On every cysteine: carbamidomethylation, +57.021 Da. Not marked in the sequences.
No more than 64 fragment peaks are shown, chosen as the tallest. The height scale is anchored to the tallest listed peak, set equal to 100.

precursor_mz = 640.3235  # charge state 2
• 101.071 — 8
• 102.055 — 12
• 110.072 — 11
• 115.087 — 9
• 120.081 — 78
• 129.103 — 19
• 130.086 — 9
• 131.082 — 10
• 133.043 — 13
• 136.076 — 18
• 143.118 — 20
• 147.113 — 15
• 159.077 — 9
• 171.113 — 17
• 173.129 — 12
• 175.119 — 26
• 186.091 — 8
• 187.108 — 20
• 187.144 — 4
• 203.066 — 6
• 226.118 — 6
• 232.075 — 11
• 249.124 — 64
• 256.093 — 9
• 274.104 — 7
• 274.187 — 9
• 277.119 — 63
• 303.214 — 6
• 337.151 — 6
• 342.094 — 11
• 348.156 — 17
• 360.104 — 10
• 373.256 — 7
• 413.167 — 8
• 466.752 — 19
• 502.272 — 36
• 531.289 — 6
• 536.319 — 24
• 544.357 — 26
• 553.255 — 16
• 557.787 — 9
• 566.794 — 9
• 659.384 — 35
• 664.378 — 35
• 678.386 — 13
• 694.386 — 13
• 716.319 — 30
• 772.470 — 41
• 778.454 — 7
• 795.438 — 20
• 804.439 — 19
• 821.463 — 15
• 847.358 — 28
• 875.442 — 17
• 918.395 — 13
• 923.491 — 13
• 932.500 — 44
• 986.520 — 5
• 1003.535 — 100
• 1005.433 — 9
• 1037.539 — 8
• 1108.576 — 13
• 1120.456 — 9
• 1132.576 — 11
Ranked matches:
1. FEACLDQLRK [0.90]
Modified residues: only the fixed ones | Chemical formula: C55H90N16O17S | Mass error: -5.2 ppm | Intensity explained: 54% | Backbone bonds with an ion: 8 of 9 | Organism: Homo sapiens | Residues the ladder does not order: Q7-L8
Fragment annotation: 101.071 = imm(Q), 102.055 = imm(E), 120.081 = imm(F), 129.103 = y1-H2O, 130.086 = y1-NH3, 133.043 = imm(C(cam)), 147.113 = y1, 232.075 = AC internal, 249.124 = a2, 277.119 = b2, 303.214 = y2, 348.156 = b3, 466.752 = y7(2+), 502.272 = y8(2+), 544.357 = y4, 557.787 = y9-H2O(2+), 566.794 = y9(2+), 659.384 = y5, 772.470 = y6, 932.500 = y7, 1003.535 = y8, 1132.576 = y9

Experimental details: This one is from Homo sapiens. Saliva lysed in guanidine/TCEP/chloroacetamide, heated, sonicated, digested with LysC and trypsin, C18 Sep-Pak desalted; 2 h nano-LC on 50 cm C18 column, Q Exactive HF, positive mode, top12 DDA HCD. Sample conditions: material: stimulated saliva; extract: LysC and trypsin digest; method: nano-LC C18 reversed phase, Q Exactive HF, top12 DDA HCD. Which fragmentation method? HCD.